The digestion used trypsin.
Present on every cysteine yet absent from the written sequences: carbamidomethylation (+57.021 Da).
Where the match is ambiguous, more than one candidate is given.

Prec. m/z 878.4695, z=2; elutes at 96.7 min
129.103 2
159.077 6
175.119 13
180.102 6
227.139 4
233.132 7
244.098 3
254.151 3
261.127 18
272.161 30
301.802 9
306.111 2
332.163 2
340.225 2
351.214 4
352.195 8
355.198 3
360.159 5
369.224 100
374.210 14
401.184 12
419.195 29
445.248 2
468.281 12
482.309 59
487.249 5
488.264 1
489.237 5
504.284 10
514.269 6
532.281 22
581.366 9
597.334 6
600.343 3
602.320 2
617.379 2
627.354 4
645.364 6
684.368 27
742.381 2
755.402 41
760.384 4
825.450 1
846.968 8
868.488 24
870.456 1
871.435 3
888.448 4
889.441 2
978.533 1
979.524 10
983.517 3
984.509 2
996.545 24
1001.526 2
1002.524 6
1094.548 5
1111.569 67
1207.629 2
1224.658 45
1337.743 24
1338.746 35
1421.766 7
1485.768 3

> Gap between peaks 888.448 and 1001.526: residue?
The observed gap, 113.078, agrees with the residue mass of leucine or isoleucine (L/I), 113.084.

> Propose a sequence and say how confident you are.
SALM(ox)LLDQLASDLPPR
Chance of being right: 99%

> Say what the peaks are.
y1 175.12
y3 369.22
y4 482.31
y5 597.33
y6 684.37
y7 755.40
y8 868.49
y9 996.55
y10 1111.57
y11 1224.66
y12 1337.74
b2 159.08
b3 272.16
b4 419.20
b5 532.28
b6 645.36
b7 760.38
b8 888.45
b9 1001.53
y3-H2O 351.21
y3-NH3 352.20
y9-H2O 978.53
y9-NH3 979.52
y10-NH3 1094.55
y11-NH3 1207.63
b3-H2O 254.15
b4-CH4SO 355.20
b4-H2O 401.18
b5-CH4SO 468.28
b5-H2O 514.27
b6-CH4SO 581.37
b6-H2O 627.35
b7-H2O 742.38
b9-H2O 983.52
b9-NH3 984.51
a5 504.28
internal LM(ox)-CO 233.13
internal LM(ox) 261.13
internal ALM(ox) 332.16
internal LM(ox)L 374.21
internal ALM(ox)L 445.25
internal M(ox)LLD 489.24
y12 M+1 1338.75

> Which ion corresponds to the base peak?
m/z 369.224 is labelled y3, which refers to the last 3 residues (PPR), charge 1+.